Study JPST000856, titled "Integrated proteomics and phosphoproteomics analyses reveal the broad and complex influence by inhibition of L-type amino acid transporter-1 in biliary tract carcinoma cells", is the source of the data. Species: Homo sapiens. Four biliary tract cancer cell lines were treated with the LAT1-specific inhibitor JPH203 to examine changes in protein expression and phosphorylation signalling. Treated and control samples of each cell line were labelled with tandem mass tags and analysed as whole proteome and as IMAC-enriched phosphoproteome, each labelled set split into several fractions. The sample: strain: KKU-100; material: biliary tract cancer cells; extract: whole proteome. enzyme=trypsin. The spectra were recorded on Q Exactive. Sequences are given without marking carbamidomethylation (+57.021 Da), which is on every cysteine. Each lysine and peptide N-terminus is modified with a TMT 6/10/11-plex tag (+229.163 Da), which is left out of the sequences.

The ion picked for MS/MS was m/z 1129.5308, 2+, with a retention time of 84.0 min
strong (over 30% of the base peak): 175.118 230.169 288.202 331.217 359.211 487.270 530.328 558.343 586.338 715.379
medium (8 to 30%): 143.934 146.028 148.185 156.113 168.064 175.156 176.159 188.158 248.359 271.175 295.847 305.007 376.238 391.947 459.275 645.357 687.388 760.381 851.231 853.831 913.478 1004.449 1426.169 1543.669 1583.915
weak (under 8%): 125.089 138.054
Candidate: EQVEPTPEDEDDDIELR
Assignment confidence: almost certain
Mods: only the fixed ones; Molecular formula: C91[13C]4H149N22[15N]O40; Theoretical neutral mass: 2257.0437 Da; Error: +1.5 ppm; Explained intensity: 79%; Backbone bonds with an ion: 11 of 16; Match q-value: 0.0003; From protein: Retrotransposon-derived protein PEG10 (PEG10, Q86TG7); Residues: 46-62; Organism: Homo sapiens; Precursor neutral mass: 2257.047 Da; Stretches of unproven order: P5-T6, P7-D9, E10-D11, I14-E15
Interpreted peaks: 175.118 is y1; 288.202 is y2; 530.328 is y4; 645.357 is y5; 760.381 is y6; 1004.449 is y8; 1543.669 is y13; 359.211 is b1; 487.270 is b2; 586.338 is b3; 715.379 is b4; 913.478 is b6; 271.175 is y2-NH3; 331.217 is a1; 459.275 is a2; 558.343 is a3; 687.388 is a4; 230.169 is cleaved tag